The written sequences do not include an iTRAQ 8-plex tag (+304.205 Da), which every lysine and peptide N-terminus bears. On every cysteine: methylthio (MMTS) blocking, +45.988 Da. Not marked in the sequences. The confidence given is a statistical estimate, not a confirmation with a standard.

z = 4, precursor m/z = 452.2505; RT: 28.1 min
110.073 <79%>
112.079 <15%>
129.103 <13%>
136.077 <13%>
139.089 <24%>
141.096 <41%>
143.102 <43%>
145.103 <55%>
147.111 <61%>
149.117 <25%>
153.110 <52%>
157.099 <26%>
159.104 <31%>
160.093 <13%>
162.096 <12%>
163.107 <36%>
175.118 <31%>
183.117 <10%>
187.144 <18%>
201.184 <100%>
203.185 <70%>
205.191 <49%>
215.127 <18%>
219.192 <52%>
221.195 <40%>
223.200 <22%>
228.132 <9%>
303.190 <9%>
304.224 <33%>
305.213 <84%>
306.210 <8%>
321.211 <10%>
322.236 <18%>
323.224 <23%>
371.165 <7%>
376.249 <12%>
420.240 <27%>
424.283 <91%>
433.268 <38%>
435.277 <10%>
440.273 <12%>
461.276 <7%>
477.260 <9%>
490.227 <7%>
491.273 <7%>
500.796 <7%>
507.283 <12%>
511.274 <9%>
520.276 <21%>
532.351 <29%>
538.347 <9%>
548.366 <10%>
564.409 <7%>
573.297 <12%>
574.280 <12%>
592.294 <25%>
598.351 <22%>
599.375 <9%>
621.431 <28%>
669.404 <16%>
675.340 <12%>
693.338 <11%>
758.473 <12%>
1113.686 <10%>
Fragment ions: y2 +IK at 564.409, y3 +G at 621.431, y4 +H at 758.473, y6++ +NQ at 500.796, y7 +L at 1113.686, b1 +D at 420.240, b2 +G at 477.260, b3 +D at 592.294, b4 +T at 693.338, b3-H2O at 574.280, Imm-H at 110.073, intact tag at 305.213
Top hit: DGDTLNQHGIK (high, 90%)
Modified residues: only the fixed ones; Formula: C63[13C]14H128N22[15N]2O25; Precursor error: -9.1 ppm; Explained intensity: 19%; Backbone bonds with an ion: 8 of 10; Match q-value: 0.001; Protein match: Ubiquilin-4 (UBQLN4, Q9NRR5); Taxon: Homo sapiens; Observed mass: 1804.973 Da

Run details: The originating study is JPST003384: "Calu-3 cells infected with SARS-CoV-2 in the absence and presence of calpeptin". The sample comes from Homo sapiens. Experimental condition: strain: Calu-3; material: cells. Cleaved with trypsin. Mass spectrometer used: TripleTOF 5600.